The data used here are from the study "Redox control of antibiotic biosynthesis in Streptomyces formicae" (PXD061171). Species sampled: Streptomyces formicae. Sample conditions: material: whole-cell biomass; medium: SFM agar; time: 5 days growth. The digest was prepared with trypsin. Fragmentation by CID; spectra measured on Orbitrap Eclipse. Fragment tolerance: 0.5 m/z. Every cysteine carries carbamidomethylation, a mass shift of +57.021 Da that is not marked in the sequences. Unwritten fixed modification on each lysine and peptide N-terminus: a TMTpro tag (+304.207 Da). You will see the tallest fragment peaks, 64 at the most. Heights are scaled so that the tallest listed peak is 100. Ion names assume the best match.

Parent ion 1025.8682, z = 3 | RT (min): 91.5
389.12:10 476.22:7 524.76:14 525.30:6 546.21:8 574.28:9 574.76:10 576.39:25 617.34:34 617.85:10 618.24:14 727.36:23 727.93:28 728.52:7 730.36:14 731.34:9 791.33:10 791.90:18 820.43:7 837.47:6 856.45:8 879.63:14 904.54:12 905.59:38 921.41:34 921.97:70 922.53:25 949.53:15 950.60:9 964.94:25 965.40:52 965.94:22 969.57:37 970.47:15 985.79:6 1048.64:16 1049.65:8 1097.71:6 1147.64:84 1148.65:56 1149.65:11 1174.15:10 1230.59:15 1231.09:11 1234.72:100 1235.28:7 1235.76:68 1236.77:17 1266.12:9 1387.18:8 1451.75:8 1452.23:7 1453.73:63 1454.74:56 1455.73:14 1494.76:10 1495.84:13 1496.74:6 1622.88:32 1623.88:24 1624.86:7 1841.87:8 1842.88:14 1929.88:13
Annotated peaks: 546.21: y4, 617.34: y5, 730.36: y6, 969.57: y9, 1097.71: y10, 1453.73: y14, 727.36: y14(2+), 791.33: y15(2+), 1841.87: y17, 921.41: y17(2+), 965.40: y18(2+), 576.39: b3, 820.43: b5, 949.53: b6, 1048.64: b7, 1147.64: b8, 1234.72: b9, 617.85: b9(2+), 1494.76: b11, 1622.88: b12, 1230.59: b21(2+), 1266.12: b22(2+), 1387.18: b24(2+), 950.60: b6 13C, 970.47: y9 13C, 1049.65: b7 13C, 1148.65: b8 13C, 1454.74: y14 13C, 1623.88: b12 13C
Rank 1: TVAPFEVVSPYQPSGDQPAAIAELER, confident, 99%
Calculated monoisotopic mass: 3074.5885 Da
Bonds covered: 14 of 25
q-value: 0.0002
Taxon: Streptomyces formicae
Precursor neutral mass: 3074.583 Da
Order not shown by the fragments: T1-A3, P4-F5, P10-Y11, P13-D16, P18-A20, E23-L24, E25-R26